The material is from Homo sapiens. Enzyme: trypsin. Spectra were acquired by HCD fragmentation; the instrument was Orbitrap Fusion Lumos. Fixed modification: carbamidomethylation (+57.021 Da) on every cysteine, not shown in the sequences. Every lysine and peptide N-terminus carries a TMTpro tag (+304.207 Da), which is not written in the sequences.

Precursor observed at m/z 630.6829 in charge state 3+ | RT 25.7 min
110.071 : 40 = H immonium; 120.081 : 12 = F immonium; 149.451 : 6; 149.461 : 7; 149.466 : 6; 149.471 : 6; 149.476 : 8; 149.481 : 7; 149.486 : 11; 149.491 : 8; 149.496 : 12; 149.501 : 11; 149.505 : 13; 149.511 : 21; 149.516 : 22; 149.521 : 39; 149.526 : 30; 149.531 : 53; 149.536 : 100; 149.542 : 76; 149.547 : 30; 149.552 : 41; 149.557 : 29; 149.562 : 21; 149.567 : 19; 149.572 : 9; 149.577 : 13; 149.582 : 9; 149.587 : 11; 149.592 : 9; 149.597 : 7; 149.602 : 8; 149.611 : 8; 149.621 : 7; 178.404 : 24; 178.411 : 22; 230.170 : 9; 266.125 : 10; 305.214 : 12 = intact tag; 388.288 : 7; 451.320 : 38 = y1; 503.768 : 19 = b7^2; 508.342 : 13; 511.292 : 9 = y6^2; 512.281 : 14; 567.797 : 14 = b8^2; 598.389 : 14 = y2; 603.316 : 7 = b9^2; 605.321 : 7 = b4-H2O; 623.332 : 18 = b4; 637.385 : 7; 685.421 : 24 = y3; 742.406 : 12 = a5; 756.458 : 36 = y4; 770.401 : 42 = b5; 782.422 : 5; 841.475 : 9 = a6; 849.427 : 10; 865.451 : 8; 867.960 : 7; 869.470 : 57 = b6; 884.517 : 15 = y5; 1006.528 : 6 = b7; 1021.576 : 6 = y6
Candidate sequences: {"SGSSFVHQASFK": "very strong"}
Modifications: only the fixed ones
Calculated monoisotopic mass: 1889.0292 Da
Precursor error: -1.3 ppm
Bond coverage: 8 of 11
Precursor neutral mass: 1889.027 Da